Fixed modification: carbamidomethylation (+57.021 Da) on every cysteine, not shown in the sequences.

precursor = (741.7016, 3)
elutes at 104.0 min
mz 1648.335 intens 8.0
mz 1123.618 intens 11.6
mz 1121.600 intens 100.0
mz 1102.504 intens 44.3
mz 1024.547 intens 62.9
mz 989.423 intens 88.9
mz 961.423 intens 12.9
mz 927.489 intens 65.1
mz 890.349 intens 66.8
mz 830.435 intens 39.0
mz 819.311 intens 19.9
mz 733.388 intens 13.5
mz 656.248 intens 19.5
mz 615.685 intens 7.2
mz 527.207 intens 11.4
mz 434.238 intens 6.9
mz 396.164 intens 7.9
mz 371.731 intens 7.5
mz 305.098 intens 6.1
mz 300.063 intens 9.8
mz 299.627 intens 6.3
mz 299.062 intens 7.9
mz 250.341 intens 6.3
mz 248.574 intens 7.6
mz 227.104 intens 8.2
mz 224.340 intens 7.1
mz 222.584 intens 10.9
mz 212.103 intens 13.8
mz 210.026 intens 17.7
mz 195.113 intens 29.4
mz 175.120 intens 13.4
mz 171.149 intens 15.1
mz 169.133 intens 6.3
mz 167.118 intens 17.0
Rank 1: GSNHMEYAVLPPPPGLEATSR
Assignment confidence: 0.99
Other contenders: n/a
Monoisotopic mass: 2222.0790 Da
Mass error: +1.8 ppm
Intensity explained: 80%
Cleavages seen: 13 of 20
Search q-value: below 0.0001
Source protein: Uncharacterized protein (LtaPh_2209500, A0A640KGX4)
Taxon: Leishmania tarentolae
Order taken from the database: G1-H4, G15-E17, A18-S20
Annotation: 167.118 PP-CO internal, 175.120 y1, 195.113 PP internal, 396.164 b4, 434.238 y4, 527.207 b5, 656.248 b6, 733.388 y7, 819.311 b7, 830.435 y8, 890.349 b8, 927.489 y9, 961.423 a9, 989.423 b9, 1024.547 y10, 1102.504 b10, 1121.600 y11

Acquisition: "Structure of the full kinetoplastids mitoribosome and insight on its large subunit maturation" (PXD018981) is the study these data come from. Species in the dataset: Leishmania tarentolae and Trypanosoma cruzi cruzi. Cleaved with trypsin. What were the spectra measured on? Q Exactive.